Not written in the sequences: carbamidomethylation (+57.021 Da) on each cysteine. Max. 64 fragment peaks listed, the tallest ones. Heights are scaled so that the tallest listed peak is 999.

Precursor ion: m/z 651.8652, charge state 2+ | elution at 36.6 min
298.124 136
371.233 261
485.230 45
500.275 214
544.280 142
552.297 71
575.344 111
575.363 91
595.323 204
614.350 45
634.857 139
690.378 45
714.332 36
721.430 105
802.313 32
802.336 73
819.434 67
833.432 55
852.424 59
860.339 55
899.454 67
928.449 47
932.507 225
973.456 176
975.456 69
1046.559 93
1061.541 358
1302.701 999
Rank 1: LKEELDSTVIR - 99%
Precursor error: -2.5 ppm
Cleavages seen: 6 of 10
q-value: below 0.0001
Source protein: S1 motif domain-containing protein (SAMN05444388_101924, A0A1M5HMM2)
Protein's organism: Flavobacterium johnsoniae
Stretches of unproven order: S7-R11
Marked peaks: y5 (575.344), y6 (690.378), y8 (932.507), y9 (1061.541), y10++ (595.323), b3 (371.233), b4 (500.275)

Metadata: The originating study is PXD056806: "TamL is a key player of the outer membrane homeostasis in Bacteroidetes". Source species: Flavobacterium johnsoniae. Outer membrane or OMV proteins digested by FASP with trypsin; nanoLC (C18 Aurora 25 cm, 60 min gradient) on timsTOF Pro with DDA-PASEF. Sample conditions: medium: CYE medium. Digested with trypsin. Acquisition instrument: timsTOF Pro.